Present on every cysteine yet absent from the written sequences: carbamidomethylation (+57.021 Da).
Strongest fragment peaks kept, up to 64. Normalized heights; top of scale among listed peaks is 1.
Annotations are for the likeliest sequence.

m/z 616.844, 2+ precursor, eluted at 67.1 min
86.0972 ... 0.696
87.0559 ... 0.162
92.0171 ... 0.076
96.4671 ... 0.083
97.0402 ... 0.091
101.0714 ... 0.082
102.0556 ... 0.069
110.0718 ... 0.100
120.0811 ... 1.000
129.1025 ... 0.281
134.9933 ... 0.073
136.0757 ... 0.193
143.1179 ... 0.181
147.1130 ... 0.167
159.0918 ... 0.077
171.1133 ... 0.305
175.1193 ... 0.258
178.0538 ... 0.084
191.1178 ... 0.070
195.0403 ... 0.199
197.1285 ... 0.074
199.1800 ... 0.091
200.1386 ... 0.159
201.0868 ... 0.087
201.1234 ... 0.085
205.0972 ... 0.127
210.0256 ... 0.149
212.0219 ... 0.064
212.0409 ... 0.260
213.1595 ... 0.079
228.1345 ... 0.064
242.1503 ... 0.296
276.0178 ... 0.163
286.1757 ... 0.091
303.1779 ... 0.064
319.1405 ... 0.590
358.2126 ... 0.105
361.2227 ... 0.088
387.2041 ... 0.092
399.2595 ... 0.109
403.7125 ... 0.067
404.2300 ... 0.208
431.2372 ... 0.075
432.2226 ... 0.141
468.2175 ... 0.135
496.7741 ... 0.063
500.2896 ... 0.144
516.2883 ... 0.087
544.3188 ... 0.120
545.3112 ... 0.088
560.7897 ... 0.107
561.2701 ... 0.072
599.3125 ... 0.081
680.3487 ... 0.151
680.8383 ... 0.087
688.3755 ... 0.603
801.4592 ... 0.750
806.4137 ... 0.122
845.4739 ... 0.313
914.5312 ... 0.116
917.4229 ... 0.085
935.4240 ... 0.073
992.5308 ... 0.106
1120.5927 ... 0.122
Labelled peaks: y1 +R = 175.1193, y2 +Q = 303.1779, y4 +NV = 516.2883, y6 +AT = 688.3755, y7 +L = 801.4592, b2 +FG = 205.0972, b3 +N = 319.1405, b4 +I = 432.2226, b5 +L = 545.3112, a4 = 404.2300, int(NI-CO) = 200.1386, int(NI) = 228.1345, int(LAT) = 286.1757, int(ILAT) = 399.2595, imm(L/I) = 86.0972, imm(N) = 87.0559, imm(Q) = 101.0714, imm(F) = 120.0811
Top candidate: FGNILATNVQR
Certainty: 0.99
Molecular formula: C54H89N17O16; Calculated monoisotopic mass: 1231.6673 Da; Intensity explained: 48%; Bond coverage: 7 of 10; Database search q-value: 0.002; From protein: Cytochrome P450 (WBGene00272567, A0A2A6CJT6); Residues whose order the peaks leave open: F1-G2, A6-T7, N8-V9

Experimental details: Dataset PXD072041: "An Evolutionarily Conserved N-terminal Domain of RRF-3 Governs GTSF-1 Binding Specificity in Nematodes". Species listed for the study: Caenorhabditis briggsae and Pristionchus pacificus. The enzyme used for digestion was trypsin. MS instrument: Q Exactive Plus | fragmentation: HCD.